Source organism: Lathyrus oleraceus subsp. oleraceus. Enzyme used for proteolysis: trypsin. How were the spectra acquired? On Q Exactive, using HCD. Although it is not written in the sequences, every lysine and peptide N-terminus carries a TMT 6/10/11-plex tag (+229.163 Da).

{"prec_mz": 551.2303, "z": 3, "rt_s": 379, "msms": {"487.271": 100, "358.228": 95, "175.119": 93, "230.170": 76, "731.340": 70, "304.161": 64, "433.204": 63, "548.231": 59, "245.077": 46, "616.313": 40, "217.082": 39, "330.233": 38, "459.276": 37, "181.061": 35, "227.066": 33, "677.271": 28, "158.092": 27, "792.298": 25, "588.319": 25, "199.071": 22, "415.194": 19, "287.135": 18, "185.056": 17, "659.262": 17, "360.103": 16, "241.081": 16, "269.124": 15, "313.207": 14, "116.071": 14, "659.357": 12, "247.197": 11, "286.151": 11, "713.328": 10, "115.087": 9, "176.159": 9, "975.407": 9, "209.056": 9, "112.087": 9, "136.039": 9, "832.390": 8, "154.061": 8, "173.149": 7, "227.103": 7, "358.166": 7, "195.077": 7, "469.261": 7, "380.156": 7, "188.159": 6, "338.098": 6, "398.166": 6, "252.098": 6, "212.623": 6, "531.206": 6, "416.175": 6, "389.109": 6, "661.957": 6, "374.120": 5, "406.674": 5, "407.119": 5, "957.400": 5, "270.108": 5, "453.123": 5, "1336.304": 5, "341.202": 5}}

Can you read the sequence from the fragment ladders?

The neutral mass of the precursor (m/z 551.2303, 3+) is 1650.669 Da.

y series, reading in from the C-terminus, initial value water plus a proton (19.018):
y1 175.119: +156.101 = R
y2 304.161: +129.042 = E
y3 433.204: +129.043 = E
y4 548.231: +115.027 = D
y5 677.271: +129.040 = E
y6 792.298: +115.027 = D
Remaining mass between the last y ion and MH+: 859.38 = a gap, not read here

b series, reading in from the N-terminus, initial value a proton (1.007):
b1 358.228: +357.221 = Q with the terminal +229.16
b2 487.271: +129.043 = E
b3 616.313: +129.042 = E
b4 731.340: +115.027 = D
b6 975.407: +244.067 = a gap that could be D + E

Between the cleavages of b 731.340 and y 792.298, by the precursor mass: 129.05 = E

Matched to QEEDEDEDEER, 1650.670 Da calc.

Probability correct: 0.99
Matched peaks:
- immonium R-NH3, 112.087
- y1-NH3, 158.092
- y1, 175.119
- int(ED-CO), 217.082
- int(ED-H2O), 227.066
- tag ion, 230.170
- int(ED), 245.077
- y2-H2O, 286.151
- y2-NH3, 287.135
- y2, 304.161
- a1, 330.233
- b1, 358.228
- int(DED), 360.103
- int(EED), 374.120
- y3-H2O, 415.194
- y3-NH3, 416.175
- y3, 433.204
- a2, 459.276
- b2-H2O, 469.261
- b2, 487.271
- y4-NH3, 531.206
- y4, 548.231
- a3, 588.319
- b3, 616.313
- y5-H2O, 659.262
- y5, 677.271
- b4-H2O, 713.328
- b4, 731.340
- y6, 792.298
- b6-H2O, 957.400
- b6, 975.407